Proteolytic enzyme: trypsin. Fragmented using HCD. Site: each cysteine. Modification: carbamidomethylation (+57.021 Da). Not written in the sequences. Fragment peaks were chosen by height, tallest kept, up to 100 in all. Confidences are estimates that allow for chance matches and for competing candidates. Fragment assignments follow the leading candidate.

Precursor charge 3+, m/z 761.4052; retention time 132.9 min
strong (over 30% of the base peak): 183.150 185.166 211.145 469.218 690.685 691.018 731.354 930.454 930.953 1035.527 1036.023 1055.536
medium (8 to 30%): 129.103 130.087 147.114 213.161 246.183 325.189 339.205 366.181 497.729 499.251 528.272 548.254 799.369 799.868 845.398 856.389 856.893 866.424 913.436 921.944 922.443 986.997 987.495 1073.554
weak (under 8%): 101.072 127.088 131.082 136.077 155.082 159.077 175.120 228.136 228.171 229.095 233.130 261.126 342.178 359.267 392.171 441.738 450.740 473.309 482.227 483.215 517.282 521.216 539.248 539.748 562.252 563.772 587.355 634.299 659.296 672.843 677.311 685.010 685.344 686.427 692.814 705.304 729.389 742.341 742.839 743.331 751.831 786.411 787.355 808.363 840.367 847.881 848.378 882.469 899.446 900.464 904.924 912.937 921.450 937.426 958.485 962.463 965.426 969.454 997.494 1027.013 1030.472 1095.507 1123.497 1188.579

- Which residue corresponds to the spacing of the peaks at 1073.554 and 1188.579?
  Spacing 115.025 -> asparagine (N) with deamidation, residue mass 115.027.

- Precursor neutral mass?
  2281.194 Da = 3 × (m/z − 1.00728).

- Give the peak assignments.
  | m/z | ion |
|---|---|
| 147.114 | y1 +K |
| 246.183 | y2 +V |
| 359.267 | y3 +L |
| 473.309 | y4 +N |
| 587.355 | y5 +N |
| 686.427 | y6 +V |
| 1073.554 | y9 +EEE |
| 1188.579 | y10 +N[Deamidated] |
| 672.843 | y11²⁺ +R |
| 729.389 | y12²⁺ +I |
| 786.411 | y13²⁺ +N |
| 866.424 | y14²⁺ +C |
| 930.454 | y15²⁺ +Q |
| 986.997 | y16²⁺ +I |
| 1035.527 | y17²⁺ +P |
| 690.685 | y17³⁺ |
| 213.161 | b2 +VI |
| 962.463 | b16²⁺ |
| 129.103 | y1-H2O |
| 130.087 | y1-NH3 |
| 228.171 | y2-H2O |
| 1055.536 | y9-H2O |
| 528.272 | y9-H2O²⁺ |
| 921.450 | y15-H2O²⁺ |
| 921.944 | y15-NH3²⁺ |
| 1027.013 | y17-NH3²⁺ |
| 185.166 | a2 |
| 339.205 | PIQ internal |
| 342.178 | NNL internal |
| 101.072 | Imm-Q |
| 691.018 | y17³⁺ iso1 |
| 922.443 | y15-NH3²⁺ iso1 |
| 930.953 | y15²⁺ iso1 |
| 987.495 | y16²⁺ iso1 |
| 1036.023 | y17²⁺ iso1 |

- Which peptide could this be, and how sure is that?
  {"VIPIQCNIRN[Deamidated]EEEVNNLVK": "99%"}